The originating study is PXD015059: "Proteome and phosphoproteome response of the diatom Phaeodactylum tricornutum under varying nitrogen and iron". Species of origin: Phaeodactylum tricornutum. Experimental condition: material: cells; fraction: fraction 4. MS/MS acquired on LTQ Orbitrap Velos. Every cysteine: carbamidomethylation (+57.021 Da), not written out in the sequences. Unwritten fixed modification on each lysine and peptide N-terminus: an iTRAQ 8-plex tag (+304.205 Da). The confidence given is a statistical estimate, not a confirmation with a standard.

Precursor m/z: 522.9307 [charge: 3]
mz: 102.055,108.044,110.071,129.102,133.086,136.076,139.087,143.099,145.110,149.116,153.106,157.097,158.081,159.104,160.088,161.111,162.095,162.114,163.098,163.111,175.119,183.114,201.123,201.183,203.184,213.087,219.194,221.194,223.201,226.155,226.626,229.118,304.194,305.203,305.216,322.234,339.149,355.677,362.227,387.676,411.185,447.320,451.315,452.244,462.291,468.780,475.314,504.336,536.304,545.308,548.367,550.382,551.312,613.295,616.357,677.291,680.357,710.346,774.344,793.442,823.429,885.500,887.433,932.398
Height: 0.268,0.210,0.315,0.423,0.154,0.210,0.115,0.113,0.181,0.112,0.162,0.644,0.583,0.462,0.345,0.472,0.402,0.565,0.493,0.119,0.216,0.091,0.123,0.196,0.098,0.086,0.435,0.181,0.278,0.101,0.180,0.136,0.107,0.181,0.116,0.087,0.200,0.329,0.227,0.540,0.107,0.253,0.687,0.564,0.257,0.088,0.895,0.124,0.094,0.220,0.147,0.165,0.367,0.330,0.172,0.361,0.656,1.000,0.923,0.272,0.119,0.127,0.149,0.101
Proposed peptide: M(ox)VELPPM(ox)EER [85%]; else M(ox)VELPP(ox)MEER [10%]
Same sequence; the site is what is uncertain.
Mods: oxidation on M1 and oxidation on M7
Elemental formula: C59[13C]7H111N16[15N]O22S2
Calculated monoisotopic mass: 1565.7736 Da
Precursor mass error: -2.1 ppm
Residues the ladder does not order: P6-E9
Identified fragments for the first candidate: 102.055 = Imm-E, 175.119 = y1, 305.216 = cleaved tag, 339.149 = y5++, 355.677 = y6-CH4SO++, 387.676 = y6++, 452.244 = b1, 551.312 = b2, 613.295 = y5-CH4SO, 616.357 = b3-CH4SO, 677.291 = y5, 680.357 = b3, 710.346 = y6-CH4SO, 774.344 = y6, 793.442 = b4, 823.429 = y7-CH4SO, 887.433 = y7